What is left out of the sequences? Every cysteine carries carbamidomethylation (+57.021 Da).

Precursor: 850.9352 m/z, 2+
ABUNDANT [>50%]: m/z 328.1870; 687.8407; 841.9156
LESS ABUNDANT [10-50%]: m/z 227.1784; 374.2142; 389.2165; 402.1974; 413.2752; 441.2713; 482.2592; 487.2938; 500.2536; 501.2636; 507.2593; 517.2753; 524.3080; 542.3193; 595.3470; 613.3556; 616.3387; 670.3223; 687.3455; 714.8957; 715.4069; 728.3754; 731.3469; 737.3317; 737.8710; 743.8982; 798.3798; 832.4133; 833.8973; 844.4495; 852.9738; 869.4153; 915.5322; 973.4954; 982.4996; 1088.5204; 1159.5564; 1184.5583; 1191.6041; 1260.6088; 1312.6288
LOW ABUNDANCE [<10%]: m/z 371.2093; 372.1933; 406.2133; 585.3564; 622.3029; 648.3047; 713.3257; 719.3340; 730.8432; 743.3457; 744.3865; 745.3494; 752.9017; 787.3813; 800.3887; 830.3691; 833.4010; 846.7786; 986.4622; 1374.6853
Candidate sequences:
1) VDLITADEEVELAQR, probability 0.99
Modifications: none
Elemental formula: C72H121N19O28
Precursor mass error: -4.1 ppm
Intensity explained: 43%
Precursor neutral mass: 1699.856 Da
Annotated peaks: 374.2142 y3+; 487.2938 y4+; 616.3387 y5+; 715.4069 y6+; 844.4495 y7+; 973.4954 y8+; 1088.5204 y9+; 1159.5564 y10+; 1260.6088 y11+; 687.3455 y12++; 743.8982 y13++; 328.1870 b3+; 441.2713 b4+; 542.3193 b5+; 613.3556 b6+; 728.3754 b7+; 986.4622 b9+; 622.3029 y11-NH3++; 524.3080 b5-H2O+; 595.3470 b6-H2O+; 413.2752 a4+; 585.3564 a6+

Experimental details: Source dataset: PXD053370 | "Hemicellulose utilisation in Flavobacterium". Sample source (organism): Flavobacterium sp. F52. Protein digestion was performed with trypsin. Tandem mass spectra were obtained on Orbitrap Fusion.